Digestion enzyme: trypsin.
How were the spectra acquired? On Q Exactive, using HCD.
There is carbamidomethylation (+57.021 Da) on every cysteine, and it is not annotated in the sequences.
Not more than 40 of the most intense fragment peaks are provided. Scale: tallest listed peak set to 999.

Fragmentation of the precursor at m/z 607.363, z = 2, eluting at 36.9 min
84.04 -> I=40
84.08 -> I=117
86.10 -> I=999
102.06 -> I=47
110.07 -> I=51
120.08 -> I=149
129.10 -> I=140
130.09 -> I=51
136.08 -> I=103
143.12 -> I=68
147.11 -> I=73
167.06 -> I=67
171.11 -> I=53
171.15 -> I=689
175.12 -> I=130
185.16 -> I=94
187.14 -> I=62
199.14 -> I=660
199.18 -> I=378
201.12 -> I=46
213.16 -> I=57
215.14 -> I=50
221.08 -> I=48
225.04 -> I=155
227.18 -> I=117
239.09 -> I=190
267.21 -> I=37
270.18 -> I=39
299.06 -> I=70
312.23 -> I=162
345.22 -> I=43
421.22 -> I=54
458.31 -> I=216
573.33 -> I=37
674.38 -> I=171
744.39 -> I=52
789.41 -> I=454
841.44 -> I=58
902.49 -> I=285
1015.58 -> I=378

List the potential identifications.
VVLIDTDIGLR
Reliability: 0.99

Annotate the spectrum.
immonium L/I: 86.10
int IG-CO: 143.12
int IG: 171.11
a2: 171.15
y1: 175.12
int VL-CO: 185.16
b2: 199.14
int LI-CO: 199.18
int VL: 213.16
int LI: 227.18
b3: 312.23
y3: 345.22
y4: 458.31
y5: 573.33
y6: 674.38
y7: 789.41
y8: 902.49
y9: 1015.58

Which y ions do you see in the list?
y1, y3, y4, y5, y6, y7, y8 and y9.

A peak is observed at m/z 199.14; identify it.
The ion b2 gives the peak at m/z 199.14; it corresponds to the first 2 residues (VV), charge 1+.

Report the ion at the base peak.
It is immonium L/I at m/z 86.10: the immonium ion of leucine or isoleucine.